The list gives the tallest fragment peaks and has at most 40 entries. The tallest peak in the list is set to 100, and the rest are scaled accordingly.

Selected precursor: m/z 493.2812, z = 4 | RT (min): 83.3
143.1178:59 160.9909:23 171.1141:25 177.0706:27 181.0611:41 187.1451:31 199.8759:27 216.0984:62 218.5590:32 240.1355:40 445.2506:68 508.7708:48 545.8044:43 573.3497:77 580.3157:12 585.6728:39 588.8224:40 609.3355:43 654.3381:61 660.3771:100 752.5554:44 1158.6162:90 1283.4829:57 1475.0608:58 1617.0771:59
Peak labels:
445.2506	y5
573.3497	y6
660.3771	y7
508.7708	y11(2+)
1158.6162	y13
585.6728	y18(3+)
216.0984	b2
Proposed sequence: SQLIEKIAAGADISKAAAGR
Confidence in the match: probable, 90%
Modifications: none
Elemental formula: C84H148N26O28
Measured neutral mass: 1969.096 Da
Order not shown by the fragments: S1-Q2, L3-I7, G10-I13, A16-R20

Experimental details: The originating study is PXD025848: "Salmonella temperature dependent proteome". The sample is from Salmonella enterica subsp. enterica serovar Typhimurium str. 14028S. Proteolysis was carried out with trypsin. Tandem mass spectra were obtained on Q Exactive.